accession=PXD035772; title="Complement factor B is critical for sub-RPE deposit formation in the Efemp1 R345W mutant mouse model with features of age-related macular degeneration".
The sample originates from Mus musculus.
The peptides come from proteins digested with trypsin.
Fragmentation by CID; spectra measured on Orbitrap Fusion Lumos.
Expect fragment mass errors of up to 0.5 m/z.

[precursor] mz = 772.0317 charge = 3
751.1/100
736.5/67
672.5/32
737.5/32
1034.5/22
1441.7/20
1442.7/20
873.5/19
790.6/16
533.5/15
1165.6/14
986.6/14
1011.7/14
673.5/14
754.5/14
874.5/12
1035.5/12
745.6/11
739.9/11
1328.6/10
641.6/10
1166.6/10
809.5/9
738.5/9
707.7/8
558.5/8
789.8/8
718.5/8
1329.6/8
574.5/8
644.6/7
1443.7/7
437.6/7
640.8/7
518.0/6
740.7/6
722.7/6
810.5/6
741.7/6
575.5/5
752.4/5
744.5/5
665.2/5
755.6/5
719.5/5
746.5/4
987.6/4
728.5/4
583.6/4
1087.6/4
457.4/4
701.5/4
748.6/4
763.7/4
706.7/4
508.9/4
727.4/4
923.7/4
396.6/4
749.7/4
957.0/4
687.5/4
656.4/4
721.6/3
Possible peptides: {"[+229.1629]-QSEGSNSDMYLHPVAM[+15.9949]FR": "80%", "[+229.1629]-QSEGSNSDMYLHP[+15.9949]VAMFR": "20%"}
The doubt is over which residue is modified.
From protein: Glutamine synthetase (Glul, P15105)
Protein positions: 69-86
Fragment matches for the first candidate: 640.8 -> y10^2+; 701.5 -> b5-NH3; 718.5 -> b5; 719.5 -> b5 iso1; 721.6 -> b11^2+; 736.5 -> y6; 737.5 -> y6 iso1; 789.8 -> b12^2+ or y13-H2O^2+; 873.5 -> y7; 874.5 -> y7 iso1; 923.7 -> b15^2+; 986.6 -> y8; 987.6 -> y8 iso1; 1034.5 -> b8; 1035.5 -> b8 iso1; 1165.6 -> b9; 1166.6 -> b9 iso1; 1328.6 -> b10; 1329.6 -> b10 iso1; 1441.7 -> b11; 1442.7 -> b11 iso1